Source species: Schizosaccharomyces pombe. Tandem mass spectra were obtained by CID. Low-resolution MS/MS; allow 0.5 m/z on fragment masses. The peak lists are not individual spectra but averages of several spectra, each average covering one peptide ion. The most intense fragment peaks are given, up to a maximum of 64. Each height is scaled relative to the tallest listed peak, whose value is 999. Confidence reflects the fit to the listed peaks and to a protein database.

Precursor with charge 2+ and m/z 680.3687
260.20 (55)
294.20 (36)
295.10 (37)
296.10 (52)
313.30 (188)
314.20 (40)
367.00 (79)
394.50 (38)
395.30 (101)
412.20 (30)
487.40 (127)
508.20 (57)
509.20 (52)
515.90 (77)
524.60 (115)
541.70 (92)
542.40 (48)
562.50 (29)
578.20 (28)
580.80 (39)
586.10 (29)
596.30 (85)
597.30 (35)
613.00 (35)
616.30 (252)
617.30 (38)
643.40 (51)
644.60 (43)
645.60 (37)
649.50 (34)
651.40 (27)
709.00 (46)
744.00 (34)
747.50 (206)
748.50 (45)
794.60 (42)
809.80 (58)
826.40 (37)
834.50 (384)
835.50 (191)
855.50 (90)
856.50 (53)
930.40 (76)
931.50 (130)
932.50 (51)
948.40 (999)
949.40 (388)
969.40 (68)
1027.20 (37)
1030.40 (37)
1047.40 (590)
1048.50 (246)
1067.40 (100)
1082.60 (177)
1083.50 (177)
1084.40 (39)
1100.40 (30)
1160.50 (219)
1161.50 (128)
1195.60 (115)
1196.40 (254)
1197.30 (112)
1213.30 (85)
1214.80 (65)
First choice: QAIVNSMENLIK
Probability: 0.99
Modified residues: none; Formula: C58H102N16O19S; Calculated mass: 1358.7228 Da; Explained intensity: 79%; Source protein: Dihydroxyacetone kinase 1 (dak1, O13902); Organism: Schizosaccharomyces pombe; Order not fixed by the main ion series: Q1-A2, N9-L10, I11-K12
Annotated peaks:
- y8, 948.40
- y9, 1047.40
- y8 iso1, 949.40
- y7, 834.50
- b11-NH3, 1196.40
- y5, 616.30
- y9 iso1, 1048.50
- y10, 1160.50
- y6, 747.50
- y7 iso1, 835.50
- b3, 313.30
- b10-H2O, 1082.60
- y8-NH3, 931.50
- y10 iso1, 1161.50
- y4, 487.40
- y9^2+, 524.60
- b11-H2O, 1195.60
- b11-NH3 iso1, 1197.30
- b4-NH3, 395.30
- b8-H2O, 855.50
- b6-NH3, 596.30
- y8-H2O, 930.40
- b9-H2O, 969.40
- b5-H2O, 508.20
- y2, 260.20
- b8-H2O iso1, 856.50
- b3-NH3, 296.10
- y8-NH3 iso1, 932.50
- y6 iso1, 748.50
- y10^2+, 580.80
- y5 iso1, 617.30
- y9-NH3, 1030.40
- b3-H2O, 295.10
- b6-NH3 iso1, 597.30
- b4, 412.20
- b10, 1100.40